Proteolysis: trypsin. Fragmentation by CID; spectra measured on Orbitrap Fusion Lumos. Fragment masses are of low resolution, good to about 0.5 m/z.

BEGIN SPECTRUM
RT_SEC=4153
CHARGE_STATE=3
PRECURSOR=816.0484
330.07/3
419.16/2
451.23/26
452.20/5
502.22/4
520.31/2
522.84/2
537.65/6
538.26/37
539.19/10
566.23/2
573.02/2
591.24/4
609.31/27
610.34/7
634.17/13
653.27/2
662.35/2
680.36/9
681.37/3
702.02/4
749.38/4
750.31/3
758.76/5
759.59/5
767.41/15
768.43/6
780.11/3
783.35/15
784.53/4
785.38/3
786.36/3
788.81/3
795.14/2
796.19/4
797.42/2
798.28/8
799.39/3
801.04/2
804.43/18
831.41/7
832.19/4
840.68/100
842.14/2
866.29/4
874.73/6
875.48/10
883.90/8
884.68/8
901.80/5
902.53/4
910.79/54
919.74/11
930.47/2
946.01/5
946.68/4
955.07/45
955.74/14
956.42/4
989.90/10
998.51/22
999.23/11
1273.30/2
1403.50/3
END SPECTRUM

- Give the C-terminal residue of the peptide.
  Lysine, written K.

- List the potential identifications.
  {"(tmtpro)-NFSNM(ox)DDEENYSAASK(tmtpro)": "confident"}

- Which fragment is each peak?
  419.16 b1 | 451.23 y1 | 452.20 y1 iso1 | 522.84 y7^2 | 538.26 y2 | 539.19 y2 iso1 | 566.23 b2 | 591.24 y3-18 | 609.31 y3 | 610.34 y3 iso1 | 653.27 b3 | 680.36 y4 | 681.37 y4 iso1 | 758.76 b10^2 | 767.41 y5 | 768.43 y5 iso1 | 840.68 y12^2 or b11^2 | 883.90 b12^2 | 910.79 b13-18^2 | 919.74 b13^2 | 930.47 y6 | 946.01 b14-18^2 | 955.07 b14^2 | 989.90 b15-18^2 or b15-17^2 | 998.51 b15^2

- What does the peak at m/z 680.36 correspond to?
  m/z 680.36 is assigned as y4, that is, the last 4 residues (AASK), charge 1+.

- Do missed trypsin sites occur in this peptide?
  The peptide contains none.